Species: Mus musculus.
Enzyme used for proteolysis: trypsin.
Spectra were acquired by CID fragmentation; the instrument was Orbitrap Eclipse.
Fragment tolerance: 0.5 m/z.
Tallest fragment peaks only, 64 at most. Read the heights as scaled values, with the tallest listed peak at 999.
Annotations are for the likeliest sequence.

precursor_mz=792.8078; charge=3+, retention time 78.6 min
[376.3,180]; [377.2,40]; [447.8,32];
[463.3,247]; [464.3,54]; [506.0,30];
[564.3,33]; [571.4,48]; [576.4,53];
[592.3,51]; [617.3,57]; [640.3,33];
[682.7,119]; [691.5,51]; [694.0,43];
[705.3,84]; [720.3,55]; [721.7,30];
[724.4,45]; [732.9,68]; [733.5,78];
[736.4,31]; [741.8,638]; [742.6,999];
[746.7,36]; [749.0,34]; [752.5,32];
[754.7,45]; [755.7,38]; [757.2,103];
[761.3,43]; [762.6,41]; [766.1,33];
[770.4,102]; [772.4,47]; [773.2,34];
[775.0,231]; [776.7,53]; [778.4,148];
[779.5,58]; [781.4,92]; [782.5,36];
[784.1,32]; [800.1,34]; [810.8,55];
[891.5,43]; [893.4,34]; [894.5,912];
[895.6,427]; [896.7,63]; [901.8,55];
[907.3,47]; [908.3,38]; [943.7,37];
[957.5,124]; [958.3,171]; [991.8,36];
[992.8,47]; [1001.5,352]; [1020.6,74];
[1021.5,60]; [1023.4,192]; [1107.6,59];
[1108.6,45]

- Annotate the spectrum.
  y1 = 376.3 | y2 = 463.3 | y3 = 576.4 | y4 = 691.5 | y5 = 778.4 | y6 = 891.5 | y12 2+ = 741.8 | b3 = 571.4 | b5 = 781.4 | b6 = 894.5 | b16 2+ = 957.5 | b17 2+ = 1001.5 | y1 isotope = 377.2 | y2 isotope = 464.3 | y5 isotope = 779.5 | b5 isotope = 782.5 | b6 isotope = 895.6

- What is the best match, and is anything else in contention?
  (tmt)-IVEPLLPPPATQISDLSK(tmt)
Match confidence: confident, 99%

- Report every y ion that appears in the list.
  y1, y2, y3, y4, y5, y6 and y12.

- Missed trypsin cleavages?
  None present.